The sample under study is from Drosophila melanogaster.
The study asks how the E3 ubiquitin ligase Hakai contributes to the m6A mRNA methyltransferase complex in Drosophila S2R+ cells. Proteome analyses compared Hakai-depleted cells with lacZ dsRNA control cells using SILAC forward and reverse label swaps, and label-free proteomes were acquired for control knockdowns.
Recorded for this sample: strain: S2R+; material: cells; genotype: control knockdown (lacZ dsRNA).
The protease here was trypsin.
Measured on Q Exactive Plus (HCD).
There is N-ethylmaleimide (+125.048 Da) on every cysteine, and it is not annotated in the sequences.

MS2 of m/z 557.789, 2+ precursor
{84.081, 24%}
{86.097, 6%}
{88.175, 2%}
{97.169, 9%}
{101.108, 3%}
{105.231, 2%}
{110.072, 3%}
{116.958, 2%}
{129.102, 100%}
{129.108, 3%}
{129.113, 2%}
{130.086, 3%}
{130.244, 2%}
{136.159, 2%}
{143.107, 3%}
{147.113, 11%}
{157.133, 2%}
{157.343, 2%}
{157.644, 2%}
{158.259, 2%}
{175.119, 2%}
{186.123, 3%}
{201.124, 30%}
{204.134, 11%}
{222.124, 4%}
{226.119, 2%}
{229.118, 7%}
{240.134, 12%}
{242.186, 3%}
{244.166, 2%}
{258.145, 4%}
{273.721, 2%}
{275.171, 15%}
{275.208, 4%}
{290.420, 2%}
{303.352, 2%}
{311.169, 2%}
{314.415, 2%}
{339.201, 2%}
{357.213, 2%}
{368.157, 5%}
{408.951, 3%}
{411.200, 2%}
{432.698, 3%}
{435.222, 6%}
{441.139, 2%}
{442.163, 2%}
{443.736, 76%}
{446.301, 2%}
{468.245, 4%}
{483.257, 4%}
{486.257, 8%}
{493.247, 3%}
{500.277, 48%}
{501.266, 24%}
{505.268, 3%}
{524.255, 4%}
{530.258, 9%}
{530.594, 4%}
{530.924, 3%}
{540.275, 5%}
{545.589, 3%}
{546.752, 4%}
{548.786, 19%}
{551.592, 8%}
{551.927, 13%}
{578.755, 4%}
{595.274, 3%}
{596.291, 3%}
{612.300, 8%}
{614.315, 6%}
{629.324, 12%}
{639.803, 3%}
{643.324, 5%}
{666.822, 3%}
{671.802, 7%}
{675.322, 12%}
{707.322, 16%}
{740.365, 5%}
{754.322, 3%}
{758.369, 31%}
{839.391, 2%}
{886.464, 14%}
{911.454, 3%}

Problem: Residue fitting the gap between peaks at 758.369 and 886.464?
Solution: The spacing comes out at 128.095. That corresponds to lysine (K), residue mass 128.095.

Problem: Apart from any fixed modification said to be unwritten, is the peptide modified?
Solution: Negative.

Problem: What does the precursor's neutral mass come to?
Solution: The calculation (m/z − 1.00728) × 2 returns 1113.563 Da.

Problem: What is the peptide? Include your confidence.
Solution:
1) DIKEQPEAGK 99%

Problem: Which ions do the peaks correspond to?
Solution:
mz,ion
147.113,y1
204.134,y2
275.171,y3
501.266,y5
629.324,y6
758.369,y7
886.464,y8
443.736,y8^2
500.277,y9^2
229.118,b2
357.213,b3
486.257,b4
614.315,b5
911.454,b8
129.102,y1-H2O
130.086,y1-NH3
186.123,y2-H2O
258.145,y3-NH3
483.257,y5-H2O
612.300,y6-NH3
740.365,y7-H2O
435.222,y8-NH3^2
339.201,b3-H2O
468.245,b4-H2O
201.124,a2
548.786,parent-H2O^2
226.119,int QP
242.186,int IK
84.081,imm K-NH3
86.097,imm L/I
101.108,imm K

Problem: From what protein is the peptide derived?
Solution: Protein clueless (clu, A1ZAB5), residues 1423 to 1432.